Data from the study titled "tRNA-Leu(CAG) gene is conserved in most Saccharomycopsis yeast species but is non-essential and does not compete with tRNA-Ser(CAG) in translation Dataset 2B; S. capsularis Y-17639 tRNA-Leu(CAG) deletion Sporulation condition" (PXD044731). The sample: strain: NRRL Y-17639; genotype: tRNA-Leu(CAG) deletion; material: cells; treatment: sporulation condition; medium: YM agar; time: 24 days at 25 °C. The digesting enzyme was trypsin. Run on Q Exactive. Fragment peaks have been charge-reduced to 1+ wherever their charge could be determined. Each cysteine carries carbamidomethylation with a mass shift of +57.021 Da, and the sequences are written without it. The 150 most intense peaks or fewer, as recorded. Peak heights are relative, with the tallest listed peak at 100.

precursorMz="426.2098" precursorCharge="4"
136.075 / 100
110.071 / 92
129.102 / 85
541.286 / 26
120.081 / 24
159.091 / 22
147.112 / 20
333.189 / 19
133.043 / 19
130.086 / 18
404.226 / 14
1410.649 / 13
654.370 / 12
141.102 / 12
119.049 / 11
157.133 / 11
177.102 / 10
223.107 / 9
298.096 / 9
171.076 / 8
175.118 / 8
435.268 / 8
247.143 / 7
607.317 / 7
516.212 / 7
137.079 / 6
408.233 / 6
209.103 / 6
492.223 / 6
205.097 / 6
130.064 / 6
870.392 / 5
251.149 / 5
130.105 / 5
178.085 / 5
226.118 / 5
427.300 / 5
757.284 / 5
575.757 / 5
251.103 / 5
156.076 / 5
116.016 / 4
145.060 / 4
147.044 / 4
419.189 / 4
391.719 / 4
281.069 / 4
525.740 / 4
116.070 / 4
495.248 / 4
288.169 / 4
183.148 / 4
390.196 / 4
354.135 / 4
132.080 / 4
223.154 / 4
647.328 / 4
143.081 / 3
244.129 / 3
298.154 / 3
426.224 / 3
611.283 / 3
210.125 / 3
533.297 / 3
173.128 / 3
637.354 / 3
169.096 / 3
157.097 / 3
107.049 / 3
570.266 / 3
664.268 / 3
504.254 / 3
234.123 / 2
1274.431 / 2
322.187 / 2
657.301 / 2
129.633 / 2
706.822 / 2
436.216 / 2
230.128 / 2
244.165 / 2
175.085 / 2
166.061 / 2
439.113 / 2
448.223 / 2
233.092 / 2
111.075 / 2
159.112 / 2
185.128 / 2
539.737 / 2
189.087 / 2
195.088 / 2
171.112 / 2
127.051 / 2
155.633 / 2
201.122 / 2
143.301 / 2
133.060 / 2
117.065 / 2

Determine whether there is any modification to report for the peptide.
The answer is no.

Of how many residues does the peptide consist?
The peptide is 14 residues long.

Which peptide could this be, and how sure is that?
KYSGVCHTDLHAWK, probability 0.99

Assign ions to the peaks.
- 136.075: imm. Y
- 110.071: imm. H
- 129.102: y1-H2O+
- 541.286: y4+
- 159.091: imm. W
- 147.112: y1+
- 333.189: y2+
- 133.043: imm. C(cam)
- 130.086: y1-NH3+
- 404.226: y3+
- 1410.649: y12+
- 654.370: y5+
- 223.107: YS-CO internal
- 298.096: CH internal
- 516.212: b9-NH3++
- 137.079: imm. Y M+1
- 209.103: HA internal
- 251.149: LH internal
- 226.118: SGV-H2O internal
- 575.757: y9-NH3++
- 251.103: YS internal
- 145.060: SG internal
- 419.189: b4-NH3+
- 495.248: y8-H2O++
- 223.154: LH-CO internal
- 244.129: SGV internal
- 157.097: GV internal
- 504.254: y8++
- 322.187: LHA internal
- 436.216: b4+
- 233.092: YS-H2O internal
- 111.075: imm. H M+1
- 127.051: SG-H2O internal
- 117.065: SG-CO internal

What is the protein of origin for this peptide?
alcohol dehydrogenase (DASC09_039150, A0AAV5QQL7, Saccharomycopsis crataegensis), residues 70 to 83 (not unique: other genes encoding it, 2).

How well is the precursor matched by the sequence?
theoretical_mz=426.2096; error=+0.5 ppm.

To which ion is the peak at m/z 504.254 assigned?
What appears at m/z 504.254 is y8++, namely the last 8 residues (HTDLHAWK), charge 2+.

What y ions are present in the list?
y1, y2, y3, y4, y5, y8 and y12.